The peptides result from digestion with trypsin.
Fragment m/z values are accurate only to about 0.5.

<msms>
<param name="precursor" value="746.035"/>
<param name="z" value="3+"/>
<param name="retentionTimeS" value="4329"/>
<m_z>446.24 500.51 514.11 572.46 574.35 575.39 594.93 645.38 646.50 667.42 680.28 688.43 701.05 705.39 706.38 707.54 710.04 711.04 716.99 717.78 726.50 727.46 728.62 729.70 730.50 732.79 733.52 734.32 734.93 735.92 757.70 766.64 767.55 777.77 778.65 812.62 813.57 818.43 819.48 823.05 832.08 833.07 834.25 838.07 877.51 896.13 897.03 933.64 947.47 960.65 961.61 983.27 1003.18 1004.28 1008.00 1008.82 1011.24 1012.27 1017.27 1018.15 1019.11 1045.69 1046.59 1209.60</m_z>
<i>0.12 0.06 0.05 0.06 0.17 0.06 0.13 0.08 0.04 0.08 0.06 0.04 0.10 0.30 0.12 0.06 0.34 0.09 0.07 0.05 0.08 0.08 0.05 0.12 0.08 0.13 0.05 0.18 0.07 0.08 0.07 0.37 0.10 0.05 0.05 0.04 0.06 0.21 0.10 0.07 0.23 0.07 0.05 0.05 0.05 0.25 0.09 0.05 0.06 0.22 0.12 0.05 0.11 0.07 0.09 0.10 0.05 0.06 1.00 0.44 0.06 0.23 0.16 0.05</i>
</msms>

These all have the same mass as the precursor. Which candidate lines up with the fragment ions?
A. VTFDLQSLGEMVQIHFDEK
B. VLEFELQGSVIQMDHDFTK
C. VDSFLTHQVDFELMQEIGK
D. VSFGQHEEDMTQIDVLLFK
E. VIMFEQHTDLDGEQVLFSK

C. Totals of matched b and y ions: 4 for A, 4 for B, 17 for C, 3 for D and 2 for E.

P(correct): 99%
Fragment assignments: {"446.24": "y4+", "574.35": "y5+", "575.39": "y5+ 13C", "688.43": "y6-NH3+", "701.05": "b12-H2O++", "705.39": "y6+", "706.38": "y6+ 13C", "710.04": "b12++", "766.64": "b13++", "818.43": "y7+", "819.48": "y7+ 13C", "832.08": "b14++", "838.07": "y14++", "896.13": "b15++", "947.47": "y8+", "960.65": "b16++", "1008.00": "b17-H2O++", "1017.27": "b17++", "1045.69": "b18++", "1209.60": "y10+"}